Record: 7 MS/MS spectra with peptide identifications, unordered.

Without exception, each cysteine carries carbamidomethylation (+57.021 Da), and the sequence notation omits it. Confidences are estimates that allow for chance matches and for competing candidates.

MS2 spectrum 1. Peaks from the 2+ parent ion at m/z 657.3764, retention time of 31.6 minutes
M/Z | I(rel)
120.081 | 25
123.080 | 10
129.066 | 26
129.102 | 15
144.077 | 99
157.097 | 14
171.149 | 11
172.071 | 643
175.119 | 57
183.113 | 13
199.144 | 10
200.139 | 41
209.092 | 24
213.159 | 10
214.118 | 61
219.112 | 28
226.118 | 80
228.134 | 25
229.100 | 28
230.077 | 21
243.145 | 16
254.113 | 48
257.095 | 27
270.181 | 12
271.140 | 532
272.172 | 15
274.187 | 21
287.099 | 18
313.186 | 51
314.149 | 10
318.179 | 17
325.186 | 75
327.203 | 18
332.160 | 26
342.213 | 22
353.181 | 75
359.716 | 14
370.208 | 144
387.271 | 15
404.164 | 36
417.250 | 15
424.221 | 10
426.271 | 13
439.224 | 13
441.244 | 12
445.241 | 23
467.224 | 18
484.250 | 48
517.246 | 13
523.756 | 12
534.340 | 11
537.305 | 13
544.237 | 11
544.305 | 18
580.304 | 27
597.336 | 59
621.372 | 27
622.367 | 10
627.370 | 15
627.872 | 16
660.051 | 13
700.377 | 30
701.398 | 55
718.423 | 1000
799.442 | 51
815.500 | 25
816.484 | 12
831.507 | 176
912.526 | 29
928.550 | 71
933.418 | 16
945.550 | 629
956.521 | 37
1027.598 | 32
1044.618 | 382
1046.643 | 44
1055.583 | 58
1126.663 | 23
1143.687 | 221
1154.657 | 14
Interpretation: (+42.01)-QVVNIPSFIVR [90%]
What each peak is: 120.081 -> Imm-F, 171.149 -> int VV-CO, 175.119 -> y1, 199.144 -> int VV, 200.139 -> int NI-CO, 213.159 -> int IV, 214.118 -> int VN, 228.134 -> int NI, 274.187 -> y2, 313.186 -> int VVN, 314.149 -> int PSF-H2O, 325.186 -> int NIP, 327.203 -> int VNI, 332.160 -> int PSF, 359.716 -> y6++, 387.271 -> y3, 426.271 -> int VVNI, 445.241 -> int IPSF, 534.340 -> y4, 621.372 -> y5, 701.398 -> y6-NH3, 718.423 -> y6, 831.507 -> y7, 945.550 -> y8, 1027.598 -> y9-NH3, 1044.618 -> y9, 1126.663 -> y10-NH3, 1143.687 -> y10

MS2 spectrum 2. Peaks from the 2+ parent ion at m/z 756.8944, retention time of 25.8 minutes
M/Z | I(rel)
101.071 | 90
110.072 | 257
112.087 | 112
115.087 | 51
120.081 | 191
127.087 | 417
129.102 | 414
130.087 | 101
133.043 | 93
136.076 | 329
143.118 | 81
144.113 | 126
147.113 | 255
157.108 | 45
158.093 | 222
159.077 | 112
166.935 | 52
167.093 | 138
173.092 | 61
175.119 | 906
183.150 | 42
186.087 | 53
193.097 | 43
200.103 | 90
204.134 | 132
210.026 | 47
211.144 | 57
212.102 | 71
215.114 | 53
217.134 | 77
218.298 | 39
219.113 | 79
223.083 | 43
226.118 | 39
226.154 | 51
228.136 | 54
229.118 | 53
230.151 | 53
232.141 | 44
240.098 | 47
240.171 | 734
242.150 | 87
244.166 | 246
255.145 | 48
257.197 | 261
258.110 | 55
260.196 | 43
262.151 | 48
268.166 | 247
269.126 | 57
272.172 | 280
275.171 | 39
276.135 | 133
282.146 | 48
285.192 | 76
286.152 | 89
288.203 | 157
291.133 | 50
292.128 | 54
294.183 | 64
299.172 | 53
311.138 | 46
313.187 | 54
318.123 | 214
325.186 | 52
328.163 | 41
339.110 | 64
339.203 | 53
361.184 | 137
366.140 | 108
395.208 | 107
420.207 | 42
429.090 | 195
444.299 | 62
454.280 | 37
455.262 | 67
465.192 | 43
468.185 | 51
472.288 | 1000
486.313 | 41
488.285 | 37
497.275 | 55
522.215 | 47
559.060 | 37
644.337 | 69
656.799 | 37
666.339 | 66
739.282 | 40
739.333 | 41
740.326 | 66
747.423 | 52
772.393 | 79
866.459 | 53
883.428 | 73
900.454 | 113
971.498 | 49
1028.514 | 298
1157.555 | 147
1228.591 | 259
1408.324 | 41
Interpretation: (+43.01)-KIAEGAQQGDPLSR [99%]
What each peak is: 101.071 -> Imm-Q, 112.087 -> Imm-R-NH3, 144.113 -> a1, 157.108 -> y1-H2O, 158.093 -> y1-NH3, 175.119 -> y1, 240.098 -> int AEG-H2O, 257.197 -> a2, 258.110 -> int AEG, 262.151 -> y2, 268.166 -> b2-NH3, 285.192 -> b2, 328.163 -> int AQQ, 339.203 -> b3-NH3, 454.280 -> y4-H2O, 455.262 -> y4-NH3, 472.288 -> y4, 644.337 -> y6, 772.393 -> y7, 883.428 -> y8-NH3, 900.454 -> y8, 971.498 -> y9, 1028.514 -> y10, 1157.555 -> y11, 1228.591 -> y12

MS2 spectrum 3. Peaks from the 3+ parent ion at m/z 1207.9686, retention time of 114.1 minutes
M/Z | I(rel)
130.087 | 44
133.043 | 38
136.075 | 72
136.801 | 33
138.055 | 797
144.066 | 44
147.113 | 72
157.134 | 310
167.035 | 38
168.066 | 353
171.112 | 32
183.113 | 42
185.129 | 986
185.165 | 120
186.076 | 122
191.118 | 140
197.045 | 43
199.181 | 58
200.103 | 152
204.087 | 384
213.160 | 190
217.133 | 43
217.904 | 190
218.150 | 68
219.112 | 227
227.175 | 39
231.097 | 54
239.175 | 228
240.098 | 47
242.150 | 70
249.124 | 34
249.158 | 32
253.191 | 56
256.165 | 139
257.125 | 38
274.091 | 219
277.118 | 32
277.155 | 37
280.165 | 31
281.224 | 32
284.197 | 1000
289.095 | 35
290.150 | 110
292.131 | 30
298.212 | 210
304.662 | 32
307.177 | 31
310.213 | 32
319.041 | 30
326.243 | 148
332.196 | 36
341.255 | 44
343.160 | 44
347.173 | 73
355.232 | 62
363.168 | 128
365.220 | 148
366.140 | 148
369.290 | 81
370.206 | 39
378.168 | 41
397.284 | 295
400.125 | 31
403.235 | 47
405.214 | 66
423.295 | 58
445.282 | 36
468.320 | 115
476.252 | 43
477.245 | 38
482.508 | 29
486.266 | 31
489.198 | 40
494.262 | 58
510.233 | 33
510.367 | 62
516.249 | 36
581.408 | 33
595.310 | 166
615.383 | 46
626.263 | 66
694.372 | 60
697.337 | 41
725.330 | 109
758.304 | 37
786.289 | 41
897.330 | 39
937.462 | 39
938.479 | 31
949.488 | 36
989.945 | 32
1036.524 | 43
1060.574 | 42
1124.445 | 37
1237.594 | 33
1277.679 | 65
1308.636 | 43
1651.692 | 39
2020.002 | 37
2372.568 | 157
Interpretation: ALVLIAFAQYLQQCPFEDHVKLVNEVTEFAK as its M+1 isotope [85%]; alternatively other [15%]
What each peak is: 130.087 -> y1-NH3, 133.043 -> Imm-C(cam), 136.075 -> Imm-Y, 147.113 -> y1, 157.134 -> a2, 183.113 -> y3++, 185.129 -> b2, 218.150 -> y2, 284.197 -> b3, 290.150 -> int AFA, 298.212 -> int LIA, 326.243 -> int LVL, 332.196 -> int IAF, 341.255 -> int VKL, 343.160 -> int VNE, 347.173 -> int FAQ, 363.168 -> int AQY, 365.220 -> y3, 370.206 -> int LQQ, 378.168 -> int TEF, 397.284 -> b4, 403.235 -> int IAFA, 405.214 -> int QYL, 445.282 -> int LIAF, 476.252 -> y4-H2O, 489.198 -> int PFED, 494.262 -> y4, 510.233 -> int FAQY, 510.367 -> b5, 581.408 -> b6, 595.310 -> y5, 694.372 -> y6, 725.330 -> int PFEDHV, 937.462 -> y8, 1036.524 -> y9

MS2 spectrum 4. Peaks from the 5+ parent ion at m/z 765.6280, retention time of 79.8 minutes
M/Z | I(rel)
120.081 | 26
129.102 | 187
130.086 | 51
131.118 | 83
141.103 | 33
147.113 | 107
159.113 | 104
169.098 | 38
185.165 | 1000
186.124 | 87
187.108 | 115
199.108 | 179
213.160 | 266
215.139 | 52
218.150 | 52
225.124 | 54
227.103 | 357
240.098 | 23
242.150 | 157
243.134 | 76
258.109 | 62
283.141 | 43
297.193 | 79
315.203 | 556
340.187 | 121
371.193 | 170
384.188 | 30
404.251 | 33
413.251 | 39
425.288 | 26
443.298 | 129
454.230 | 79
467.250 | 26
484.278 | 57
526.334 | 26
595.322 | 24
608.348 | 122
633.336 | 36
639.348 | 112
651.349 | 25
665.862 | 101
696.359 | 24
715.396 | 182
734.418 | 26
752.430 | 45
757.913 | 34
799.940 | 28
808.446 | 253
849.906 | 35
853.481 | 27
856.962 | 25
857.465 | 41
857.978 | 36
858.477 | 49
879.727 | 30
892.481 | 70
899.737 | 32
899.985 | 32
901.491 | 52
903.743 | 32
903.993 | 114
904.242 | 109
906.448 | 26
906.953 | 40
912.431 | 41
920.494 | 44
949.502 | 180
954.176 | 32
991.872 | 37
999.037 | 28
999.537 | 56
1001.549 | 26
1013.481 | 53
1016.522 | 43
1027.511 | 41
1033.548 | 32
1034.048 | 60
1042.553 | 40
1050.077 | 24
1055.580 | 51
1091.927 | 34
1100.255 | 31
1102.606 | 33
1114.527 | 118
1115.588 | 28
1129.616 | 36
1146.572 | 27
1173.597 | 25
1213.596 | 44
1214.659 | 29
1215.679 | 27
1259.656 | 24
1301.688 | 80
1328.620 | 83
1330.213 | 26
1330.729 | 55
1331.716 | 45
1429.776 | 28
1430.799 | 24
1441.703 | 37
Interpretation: VIPELNGKLTGMAFRVPTANVSVVDLTCRLEKPAK [90%]
What each peak is: 120.081 -> Imm-F, 129.102 -> y1-H2O, 130.086 -> y1-NH3, 141.103 -> int PA-CO, 147.113 -> y1, 159.113 -> int VS-CO, 169.098 -> int PA, 185.165 -> a2, 186.124 -> int GK, 187.108 -> int VS, 199.108 -> int PT, 213.160 -> b2, 215.139 -> int LT, 218.150 -> y2, 225.124 -> int EL-H2O, 227.103 -> int PE, 243.134 -> int EL, 297.193 -> y3-H2O, 315.203 -> y3, 340.187 -> int IPE, 384.188 -> int PTAN, 413.251 -> int LNGK, 425.288 -> y4-H2O, 443.298 -> y4, 454.230 -> int PELN, 608.348 -> y10++, 639.348 -> int PELNGK, 665.862 -> y11++, 715.396 -> y12++, 799.940 -> y14-NH3++, 808.446 -> y14++, 857.978 -> y15++, 858.477 -> y15++ isotope, 901.491 -> y24+++, 903.993 -> b17-NH3++, 920.494 -> y25+++, 954.176 -> y26+++, 991.872 -> y27+++, 1001.549 -> y8, 1055.580 -> b20++, 1102.606 -> y9, 1215.679 -> y10, 1429.776 -> y12

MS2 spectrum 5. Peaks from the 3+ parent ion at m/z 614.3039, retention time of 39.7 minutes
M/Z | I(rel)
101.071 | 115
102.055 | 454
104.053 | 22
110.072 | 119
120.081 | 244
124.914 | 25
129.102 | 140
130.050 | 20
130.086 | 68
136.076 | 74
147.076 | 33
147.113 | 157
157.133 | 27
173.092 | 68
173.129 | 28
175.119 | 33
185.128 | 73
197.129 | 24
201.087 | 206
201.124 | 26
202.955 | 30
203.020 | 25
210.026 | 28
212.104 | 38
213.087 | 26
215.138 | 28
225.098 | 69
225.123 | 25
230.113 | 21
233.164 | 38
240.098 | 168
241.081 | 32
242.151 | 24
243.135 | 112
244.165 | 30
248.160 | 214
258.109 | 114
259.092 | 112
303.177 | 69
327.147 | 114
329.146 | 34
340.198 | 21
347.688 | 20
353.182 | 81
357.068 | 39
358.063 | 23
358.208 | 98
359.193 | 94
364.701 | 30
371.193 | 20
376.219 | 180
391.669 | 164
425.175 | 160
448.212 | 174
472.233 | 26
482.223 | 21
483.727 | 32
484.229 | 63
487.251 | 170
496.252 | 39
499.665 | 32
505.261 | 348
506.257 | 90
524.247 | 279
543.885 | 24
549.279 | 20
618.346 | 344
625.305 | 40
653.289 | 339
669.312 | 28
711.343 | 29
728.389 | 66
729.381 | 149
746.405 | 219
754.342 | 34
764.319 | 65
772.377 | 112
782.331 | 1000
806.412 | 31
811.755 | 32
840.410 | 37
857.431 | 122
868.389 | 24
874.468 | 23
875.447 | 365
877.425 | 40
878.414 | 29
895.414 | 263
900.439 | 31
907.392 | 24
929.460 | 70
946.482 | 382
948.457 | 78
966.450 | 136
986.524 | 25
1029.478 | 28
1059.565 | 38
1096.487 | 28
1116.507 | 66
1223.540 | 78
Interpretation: HSQ(+0.98)AVEELAEQLEQTK [99%]
What each peak is: 101.071 -> Imm-Q, 102.055 -> Imm-E, 110.072 -> Imm-H, 129.102 -> y1-H2O, 130.086 -> y1-NH3, 147.113 -> y1, 157.133 -> int LA-CO, 173.092 -> int Q(+0.98)A-CO, 185.128 -> int LA, 201.087 -> int Q(+0.98)A, 212.104 -> int QT-H2O, 215.138 -> int EL-CO, 225.098 -> b2, 225.123 -> int EL-H2O, 230.113 -> int QT, 240.098 -> int EQ-H2O, 241.081 -> int EE-H2O, 242.151 -> int QL, 243.135 -> int EL, 248.160 -> y2, 258.109 -> int EQ, 259.092 -> int EE, 327.147 -> b6++, 329.146 -> int AEQ, 353.182 -> int EQL-H2O, 358.208 -> y3-H2O, 359.193 -> y3-NH3, 364.701 -> y6-H2O++, 371.193 -> int EQL, 376.219 -> y3, 391.669 -> b7++, 425.175 -> b4, 448.212 -> b8++, 483.727 -> b9++, 487.251 -> y4-H2O, 496.252 -> a5, 505.261 -> y4, 524.247 -> b5, 618.346 -> y5, 653.289 -> b6, 728.389 -> y6-H2O, 729.381 -> y6-NH3, 746.405 -> y6, 764.319 -> b7-H2O, 782.331 -> b7, 857.431 -> y7-H2O, 875.447 -> y7, 895.414 -> b8, 929.460 -> y8-NH3, 946.482 -> y8, 966.450 -> b9, 1059.565 -> y9, 1223.540 -> b11

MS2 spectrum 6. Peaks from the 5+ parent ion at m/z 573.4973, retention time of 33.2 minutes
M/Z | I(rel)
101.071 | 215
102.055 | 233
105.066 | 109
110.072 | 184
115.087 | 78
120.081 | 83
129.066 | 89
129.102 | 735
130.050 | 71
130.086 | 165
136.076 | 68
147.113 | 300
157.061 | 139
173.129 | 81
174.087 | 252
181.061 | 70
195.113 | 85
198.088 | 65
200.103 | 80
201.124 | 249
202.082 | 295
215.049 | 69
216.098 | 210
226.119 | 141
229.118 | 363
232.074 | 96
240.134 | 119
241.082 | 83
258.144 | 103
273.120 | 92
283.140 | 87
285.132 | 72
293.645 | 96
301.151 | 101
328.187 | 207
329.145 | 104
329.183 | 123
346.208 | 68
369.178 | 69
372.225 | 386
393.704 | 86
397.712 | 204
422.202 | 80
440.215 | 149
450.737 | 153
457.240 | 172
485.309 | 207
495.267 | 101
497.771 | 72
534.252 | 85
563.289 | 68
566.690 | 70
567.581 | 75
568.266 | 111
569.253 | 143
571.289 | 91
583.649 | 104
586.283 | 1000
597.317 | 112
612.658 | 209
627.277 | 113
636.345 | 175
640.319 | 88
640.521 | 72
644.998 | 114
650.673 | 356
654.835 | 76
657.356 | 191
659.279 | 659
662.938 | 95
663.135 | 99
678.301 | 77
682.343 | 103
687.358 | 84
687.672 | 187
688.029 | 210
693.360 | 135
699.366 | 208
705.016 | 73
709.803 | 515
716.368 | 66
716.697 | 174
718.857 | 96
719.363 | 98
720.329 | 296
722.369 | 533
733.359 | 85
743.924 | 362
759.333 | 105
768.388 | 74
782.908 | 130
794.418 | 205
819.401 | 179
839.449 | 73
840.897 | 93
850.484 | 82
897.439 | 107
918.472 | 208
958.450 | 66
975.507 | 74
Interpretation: KEAQELSQNSAIKQDAQSLHGDIPQK [99%]
What each peak is: 101.071 -> Imm-Q, 102.055 -> Imm-E, 110.072 -> Imm-H, 129.102 -> y1-H2O, 130.086 -> y1-NH3, 147.113 -> y1, 173.129 -> int LS-CO, 174.087 -> int NS-CO, 198.088 -> int SQ-H2O, 200.103 -> int AQ, 201.124 -> int LS, 202.082 -> int NS, 216.098 -> int SQ, 226.119 -> int PQ, 229.118 -> int DI, 240.134 -> b2-H2O, 258.144 -> b2, 273.120 -> int NSA, 285.132 -> b5-NH3++, 293.645 -> b5++, 329.145 -> int EAQ, 329.183 -> b3, 372.225 -> y3, 393.704 -> b7++, 397.712 -> y7++, 440.215 -> b4-NH3, 457.240 -> b4, 485.309 -> y4, 497.771 -> y9++, 569.253 -> b5-NH3, 583.649 -> y16+++, 586.283 -> b5, 597.317 -> y11++, 612.658 -> y17+++, 650.673 -> y18+++, 654.835 -> y12++, 657.356 -> y6, 682.343 -> b6-NH3, 693.360 -> y19+++, 699.366 -> b6, 718.857 -> y13++, 719.363 -> y13++ isotope, 722.369 -> y20+++, 768.388 -> b7-H2O, 782.908 -> y14++, 794.418 -> y7, 839.449 -> y15++, 897.439 -> b8-NH3, 975.507 -> y18++

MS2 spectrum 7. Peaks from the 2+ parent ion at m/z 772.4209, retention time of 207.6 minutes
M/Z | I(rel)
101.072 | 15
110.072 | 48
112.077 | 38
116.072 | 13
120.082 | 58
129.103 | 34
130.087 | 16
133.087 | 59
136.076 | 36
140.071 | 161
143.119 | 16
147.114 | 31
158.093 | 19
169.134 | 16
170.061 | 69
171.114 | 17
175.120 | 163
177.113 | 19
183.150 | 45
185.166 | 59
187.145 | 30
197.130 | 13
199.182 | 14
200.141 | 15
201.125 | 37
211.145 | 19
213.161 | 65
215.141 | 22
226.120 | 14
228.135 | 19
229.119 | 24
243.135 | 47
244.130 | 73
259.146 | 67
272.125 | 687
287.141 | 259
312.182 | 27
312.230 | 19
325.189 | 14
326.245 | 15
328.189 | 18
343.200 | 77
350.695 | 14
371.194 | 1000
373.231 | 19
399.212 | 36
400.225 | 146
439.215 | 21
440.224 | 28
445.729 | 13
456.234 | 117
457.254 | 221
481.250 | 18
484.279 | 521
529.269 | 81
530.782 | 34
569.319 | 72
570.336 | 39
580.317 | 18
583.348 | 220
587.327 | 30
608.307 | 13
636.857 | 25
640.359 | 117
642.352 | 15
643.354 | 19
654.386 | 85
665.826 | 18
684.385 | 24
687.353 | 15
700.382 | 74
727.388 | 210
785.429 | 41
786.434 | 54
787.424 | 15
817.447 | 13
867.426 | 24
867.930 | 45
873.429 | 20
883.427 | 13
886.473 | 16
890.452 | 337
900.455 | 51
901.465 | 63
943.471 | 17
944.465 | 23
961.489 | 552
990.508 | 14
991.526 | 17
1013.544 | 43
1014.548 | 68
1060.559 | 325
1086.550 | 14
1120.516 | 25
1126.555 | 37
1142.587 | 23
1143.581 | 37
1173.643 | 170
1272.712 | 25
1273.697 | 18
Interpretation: (+43.01)-DIVLVAYSALGSHR [99%]
What each peak is: 110.072 -> Imm-H, 136.076 -> Imm-Y, 143.119 -> int VA-CO, 158.093 -> y1-NH3, 171.114 -> int VA, 175.120 -> y1, 185.166 -> int IV-CO, 213.161 -> int IV, 244.130 -> a2, 272.125 -> b2, 312.182 -> y2, 312.230 -> int VLV, 326.245 -> int IVL, 343.200 -> a3, 371.194 -> b3, 399.212 -> y3, 445.729 -> y8++, 456.234 -> y4, 481.250 -> y9++, 484.279 -> b4, 530.782 -> y10++, 569.319 -> y5, 583.348 -> b5, 587.327 -> y11++, 636.857 -> y12++, 640.359 -> y6, 654.386 -> b6, 727.388 -> y7, 817.447 -> b7, 873.429 -> y8-NH3, 886.473 -> b8-H2O, 890.452 -> y8, 943.471 -> y9-H2O, 944.465 -> y9-NH3, 961.489 -> y9, 1060.559 -> y10, 1173.643 -> y11, 1272.712 -> y12

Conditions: Species: Homo sapiens. The digestion used trypsin. Peptides were fragmented with HCD.